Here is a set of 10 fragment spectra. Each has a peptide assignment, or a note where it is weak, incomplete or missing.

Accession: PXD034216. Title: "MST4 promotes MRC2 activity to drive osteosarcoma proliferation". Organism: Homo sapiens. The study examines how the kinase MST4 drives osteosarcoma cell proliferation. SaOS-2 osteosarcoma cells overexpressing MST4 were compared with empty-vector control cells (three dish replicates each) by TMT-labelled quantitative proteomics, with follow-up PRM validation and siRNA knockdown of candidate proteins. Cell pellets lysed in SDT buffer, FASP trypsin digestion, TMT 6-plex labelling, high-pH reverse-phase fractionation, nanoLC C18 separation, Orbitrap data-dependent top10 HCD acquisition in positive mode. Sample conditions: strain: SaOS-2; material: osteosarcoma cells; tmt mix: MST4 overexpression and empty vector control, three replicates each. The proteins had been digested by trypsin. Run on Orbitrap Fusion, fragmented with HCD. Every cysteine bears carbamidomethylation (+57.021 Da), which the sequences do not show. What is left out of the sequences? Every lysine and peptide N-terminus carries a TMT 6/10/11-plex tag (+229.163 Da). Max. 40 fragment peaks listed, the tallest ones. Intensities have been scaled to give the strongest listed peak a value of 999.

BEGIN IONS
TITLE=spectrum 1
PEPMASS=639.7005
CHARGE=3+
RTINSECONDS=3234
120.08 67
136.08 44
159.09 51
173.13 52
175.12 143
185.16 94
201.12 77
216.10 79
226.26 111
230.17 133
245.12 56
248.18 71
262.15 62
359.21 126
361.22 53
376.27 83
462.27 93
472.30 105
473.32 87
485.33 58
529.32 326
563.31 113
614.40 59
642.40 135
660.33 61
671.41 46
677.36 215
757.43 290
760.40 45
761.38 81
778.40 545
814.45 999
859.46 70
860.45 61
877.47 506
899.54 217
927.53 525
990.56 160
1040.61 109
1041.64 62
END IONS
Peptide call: ELGIDGLIVTNTTVSR (confidence 99%)
Elemental formula: C80[13C]4H146N21[15N]O28
Monoisotopic mass: 1916.0781 Da
Error: +0.8 ppm
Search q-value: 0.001
Marked peaks:
173.13	internal VT-CO
175.12	y1
201.12	internal VT
216.10	internal TN
230.17	intact tag
245.12	y2-NH3
262.15	y2
359.21	b1
361.22	y3
462.27	y4
472.30	b2
529.32	b3
563.31	y5
614.40	a4
642.40	b4
660.33	y6-NH3
677.36	y6
757.43	b5
760.40	y7-H2O
761.38	y7-NH3
778.40	y7
814.45	b6
859.46	y8-H2O
877.47	y8
899.54	a7
927.53	b7
990.56	y9
1040.61	b8

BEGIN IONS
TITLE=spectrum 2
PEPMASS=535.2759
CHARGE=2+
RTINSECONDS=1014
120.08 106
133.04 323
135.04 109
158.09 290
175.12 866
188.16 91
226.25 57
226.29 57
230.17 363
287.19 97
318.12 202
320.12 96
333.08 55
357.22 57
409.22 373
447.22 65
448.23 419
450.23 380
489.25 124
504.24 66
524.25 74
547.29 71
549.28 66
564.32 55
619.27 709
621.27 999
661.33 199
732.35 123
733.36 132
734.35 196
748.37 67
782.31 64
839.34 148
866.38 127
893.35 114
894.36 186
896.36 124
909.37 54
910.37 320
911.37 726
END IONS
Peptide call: STQN(deam)SFR (confidence 95%)
Elemental formula: C42[13C]4H73N12[15N]O16
Monoisotopic mass: 1068.5403 Da
Error: -2.8 ppm
Marked peaks:
120.08	immonium F
158.09	y1-NH3
175.12	y1
230.17	intact tag
409.22	y3
524.25	y4
661.33	b4
748.37	b5

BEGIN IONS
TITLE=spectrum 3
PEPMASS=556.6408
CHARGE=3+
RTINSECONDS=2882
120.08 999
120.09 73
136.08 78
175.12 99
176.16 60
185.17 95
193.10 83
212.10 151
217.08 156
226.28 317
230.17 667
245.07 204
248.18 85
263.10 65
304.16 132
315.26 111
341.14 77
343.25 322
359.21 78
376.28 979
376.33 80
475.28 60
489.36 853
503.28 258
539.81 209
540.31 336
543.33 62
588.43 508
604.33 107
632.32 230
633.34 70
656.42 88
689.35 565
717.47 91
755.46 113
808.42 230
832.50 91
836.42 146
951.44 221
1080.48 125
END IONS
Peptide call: LCEGFN(deam)EVLK (confidence 99%)
Elemental formula: C69[13C]8H124N14[15N]2O22S
Monoisotopic mass: 1666.9006 Da
Error: -0.0 ppm
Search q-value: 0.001
Marked peaks:
120.08	immonium F
217.08	internal N(deam)E-CO
230.17	intact tag
245.07	internal N(deam)E
263.10	internal FN(deam)
315.26	a1
343.25	b1
376.28	y1
475.28	a2
489.36	y2
503.28	b2
588.43	y3
604.33	a3
632.32	b3
689.35	b4
717.47	y4
808.42	a5
832.50	y5
836.42	b5
951.44	b6
1080.48	b7

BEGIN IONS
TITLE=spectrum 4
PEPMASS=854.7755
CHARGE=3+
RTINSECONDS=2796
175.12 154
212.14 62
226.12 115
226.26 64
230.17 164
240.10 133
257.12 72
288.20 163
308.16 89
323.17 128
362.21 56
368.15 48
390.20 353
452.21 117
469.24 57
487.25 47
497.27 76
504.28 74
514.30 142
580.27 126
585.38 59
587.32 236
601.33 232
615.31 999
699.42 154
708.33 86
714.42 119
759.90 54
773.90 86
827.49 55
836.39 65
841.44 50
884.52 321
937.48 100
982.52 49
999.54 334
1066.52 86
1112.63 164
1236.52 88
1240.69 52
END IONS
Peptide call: CPQPPQEQQQLN(deam)GLISPELR (confidence 99%)
Elemental formula: C107[13C]4H181N30[15N]O36S
Monoisotopic mass: 2561.3111 Da
Error: -2.5 ppm
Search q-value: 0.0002
Marked peaks:
175.12	y1
226.12	internal PQ
230.17	intact tag
257.12	internal QQ
288.20	y2
323.17	internal PQP
362.21	a1
390.20	b1
452.21	internal PPQE
469.24	b2-H2O
487.25	b2
497.27	y4-NH3
514.30	y4
580.27	internal PPQEQ
587.32	a3
601.33	y5
615.31	b3
708.33	internal PPQEQQ
714.42	y6
827.49	y7
884.52	y8
937.48	b6
982.52	y9-NH3
999.54	y9
1066.52	b7
1112.63	y10
1240.69	y11

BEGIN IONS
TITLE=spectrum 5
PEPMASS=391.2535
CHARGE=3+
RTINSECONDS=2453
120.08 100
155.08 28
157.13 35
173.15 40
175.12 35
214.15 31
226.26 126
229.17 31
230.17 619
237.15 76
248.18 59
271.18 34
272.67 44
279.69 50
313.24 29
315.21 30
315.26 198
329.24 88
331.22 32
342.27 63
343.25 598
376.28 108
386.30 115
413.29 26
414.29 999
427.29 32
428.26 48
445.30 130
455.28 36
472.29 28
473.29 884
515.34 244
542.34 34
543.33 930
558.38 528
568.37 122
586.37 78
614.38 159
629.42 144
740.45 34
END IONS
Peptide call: IAEALS(-h2o)K (confidence 90%)
Elemental formula: C48[13C]8H96N10[15N]2O14
Monoisotopic mass: 1170.7378 Da
Error: +0.7 ppm
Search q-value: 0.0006
Marked peaks:
214.15	y2-H2O^2
230.17	intact tag
271.18	y3-NH3^2
279.69	y3^2
315.21	y4^2
315.26	a1
343.25	b1
376.28	y1
386.30	a2
414.29	b2
427.29	y2-H2O
445.30	y2
515.34	a3
543.33	b3
558.38	y3
586.37	precursor^2
629.42	y4
740.45	y5-H2O

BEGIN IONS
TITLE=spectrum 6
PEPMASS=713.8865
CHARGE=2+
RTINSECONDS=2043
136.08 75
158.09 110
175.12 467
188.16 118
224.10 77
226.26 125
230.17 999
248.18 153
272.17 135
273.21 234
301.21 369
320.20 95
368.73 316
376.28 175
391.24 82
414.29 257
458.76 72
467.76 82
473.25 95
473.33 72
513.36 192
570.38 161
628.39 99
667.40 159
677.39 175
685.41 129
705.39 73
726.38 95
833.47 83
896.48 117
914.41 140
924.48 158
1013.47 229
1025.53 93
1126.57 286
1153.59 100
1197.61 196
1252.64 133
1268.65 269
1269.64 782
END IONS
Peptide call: not identified

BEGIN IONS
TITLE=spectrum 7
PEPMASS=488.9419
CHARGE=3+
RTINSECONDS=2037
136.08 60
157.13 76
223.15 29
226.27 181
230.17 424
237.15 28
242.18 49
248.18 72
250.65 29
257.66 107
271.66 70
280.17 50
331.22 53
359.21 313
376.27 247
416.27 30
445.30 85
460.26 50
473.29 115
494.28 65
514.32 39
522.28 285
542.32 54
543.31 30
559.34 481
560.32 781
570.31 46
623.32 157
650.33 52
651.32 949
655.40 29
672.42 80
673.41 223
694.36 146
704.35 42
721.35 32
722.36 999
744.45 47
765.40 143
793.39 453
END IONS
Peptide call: EYEAALNS(-h2o)K (confidence 90%)
Elemental formula: C60[13C]8H107N13[15N]2O20
Monoisotopic mass: 1463.8026 Da
Error: +0.9 ppm
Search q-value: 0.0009
Marked peaks:
136.08	immonium Y
223.15	y2^2
230.17	intact tag
271.66	y3-NH3^2
280.17	y3^2
331.22	a1
359.21	b1
376.27	y1
445.30	y2
494.28	a2
522.28	b2
542.32	y3-NH3
559.34	y3
623.32	a3
651.32	b3
655.40	y4-NH3
672.42	y4
694.36	a4
704.35	b4-H2O
722.36	b4
765.40	a5
793.39	b5

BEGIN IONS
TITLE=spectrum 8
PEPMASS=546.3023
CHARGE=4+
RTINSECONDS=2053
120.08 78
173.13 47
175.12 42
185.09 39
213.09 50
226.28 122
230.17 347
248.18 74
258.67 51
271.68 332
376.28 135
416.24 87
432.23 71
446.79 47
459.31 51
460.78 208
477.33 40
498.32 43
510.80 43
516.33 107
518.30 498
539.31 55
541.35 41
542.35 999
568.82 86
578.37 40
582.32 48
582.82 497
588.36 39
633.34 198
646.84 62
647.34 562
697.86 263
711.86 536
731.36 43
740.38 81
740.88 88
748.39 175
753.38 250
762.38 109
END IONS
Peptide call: unidentified

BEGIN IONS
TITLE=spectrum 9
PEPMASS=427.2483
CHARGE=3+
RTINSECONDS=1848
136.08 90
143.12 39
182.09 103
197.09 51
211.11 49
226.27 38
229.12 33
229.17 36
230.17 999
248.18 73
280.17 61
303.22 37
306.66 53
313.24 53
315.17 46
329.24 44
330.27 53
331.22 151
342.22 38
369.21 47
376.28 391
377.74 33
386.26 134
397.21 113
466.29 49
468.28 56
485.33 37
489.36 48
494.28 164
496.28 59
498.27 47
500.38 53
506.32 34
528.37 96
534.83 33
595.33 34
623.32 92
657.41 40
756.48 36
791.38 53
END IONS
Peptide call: TYEE(-h2o)GLK (confidence 75%); alternatively another sequence or form (confidence 25%)
Marked peaks:
136.08	immonium Y
230.17	intact tag
303.22	a1
331.22	b1
376.28	y1
466.29	a2
489.36	y2
494.28	b2
528.37	y3-H2O
595.33	a3
623.32	b3
657.41	y4
791.38	b5

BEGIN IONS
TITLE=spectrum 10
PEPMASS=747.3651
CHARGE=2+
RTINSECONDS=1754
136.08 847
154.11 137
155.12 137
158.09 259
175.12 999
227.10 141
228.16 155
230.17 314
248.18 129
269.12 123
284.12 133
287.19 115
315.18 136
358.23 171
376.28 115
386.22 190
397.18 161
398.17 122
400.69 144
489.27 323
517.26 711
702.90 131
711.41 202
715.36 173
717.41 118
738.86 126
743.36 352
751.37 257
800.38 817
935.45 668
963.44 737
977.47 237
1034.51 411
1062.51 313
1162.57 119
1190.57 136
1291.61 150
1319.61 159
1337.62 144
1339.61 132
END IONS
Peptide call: S(-h2o)AM(ox)PEGYVQER (confidence 90%)
Elemental formula: C61[13C]4H101N16[15N]O21S
Monoisotopic mass: 1492.7183 Da
Error: -1.8 ppm
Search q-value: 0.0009
Marked peaks:
136.08	immonium Y
158.09	y1-NH3
175.12	y1
227.10	internal PE
230.17	intact tag
284.12	internal PEG
489.27	a3
517.26	b3
715.36	a5
738.86	precursor-NH3^2
743.36	b5
751.37	y6
800.38	b6
935.45	a7
963.44	b7
977.47	y8
1034.51	a8
1062.51	b8
1162.57	a9
1190.57	b9
1291.61	a10
1319.61	b10